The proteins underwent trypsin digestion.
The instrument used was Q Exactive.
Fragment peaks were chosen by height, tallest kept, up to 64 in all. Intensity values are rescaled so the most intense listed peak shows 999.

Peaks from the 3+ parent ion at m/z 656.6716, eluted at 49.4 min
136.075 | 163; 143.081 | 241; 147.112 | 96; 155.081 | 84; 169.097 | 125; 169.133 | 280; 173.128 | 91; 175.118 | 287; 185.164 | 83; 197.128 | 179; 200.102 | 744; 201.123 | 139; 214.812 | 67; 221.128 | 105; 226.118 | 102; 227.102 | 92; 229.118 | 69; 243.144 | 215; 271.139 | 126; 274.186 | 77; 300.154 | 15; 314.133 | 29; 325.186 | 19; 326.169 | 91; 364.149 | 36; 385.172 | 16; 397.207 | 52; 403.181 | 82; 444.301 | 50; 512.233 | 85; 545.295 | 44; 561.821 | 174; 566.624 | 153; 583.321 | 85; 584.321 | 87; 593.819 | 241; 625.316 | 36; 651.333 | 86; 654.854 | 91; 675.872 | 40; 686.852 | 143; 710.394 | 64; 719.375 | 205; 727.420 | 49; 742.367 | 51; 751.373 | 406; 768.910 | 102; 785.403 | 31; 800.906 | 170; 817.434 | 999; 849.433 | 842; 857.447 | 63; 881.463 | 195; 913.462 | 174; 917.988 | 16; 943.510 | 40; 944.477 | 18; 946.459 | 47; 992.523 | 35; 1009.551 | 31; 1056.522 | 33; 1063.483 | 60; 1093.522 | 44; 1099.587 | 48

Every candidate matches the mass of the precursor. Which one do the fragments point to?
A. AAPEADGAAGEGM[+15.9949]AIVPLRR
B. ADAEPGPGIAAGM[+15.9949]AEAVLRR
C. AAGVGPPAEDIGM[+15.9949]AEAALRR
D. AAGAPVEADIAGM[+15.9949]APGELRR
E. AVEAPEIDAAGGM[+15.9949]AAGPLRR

D

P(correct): 0.99
Explained peaks: b(2) = 143.081 | internal-PG = 155.081 | internal-AP = 169.097 | internal-PV-CO = 169.133 | y(1) = 175.118 | internal-PV = 197.128 | b(3) = 200.102 | internal-VE-CO = 201.123 | internal-GAP = 226.118 | internal-VE = 229.118 | a(4) = 243.144 | b(4) = 271.139 | internal-VEA = 300.154 | internal-GAPV = 325.186 | internal-PVE = 326.169 | internal-APVE = 397.207 | y(3) = 444.301 | internal-PVEAD = 512.233 | y(11)-CH4SO++ = 561.821 | y(11)++ = 593.819 | internal-PVEADI = 625.316 | y(12)++ = 651.333 | y(13)-CH4SO++ = 654.854 | y(13)++ = 686.852 | y(6)-NH3 = 710.394 | y(14)-CH4SO++ = 719.375 | y(6) = 727.420 | y(14)-H2O++ = 742.367 | y(14)++ = 751.373 | y(15)-CH4SO++ = 768.910 | y(15)++ = 800.906 | y(16)-CH4SO++ = 817.434 | y(16)++ = 849.433 | y(18)-CH4SO++ = 881.463 | y(18)++ = 913.462 | y(10)-CH4SO = 1009.551 | y(10)-NH3 = 1056.522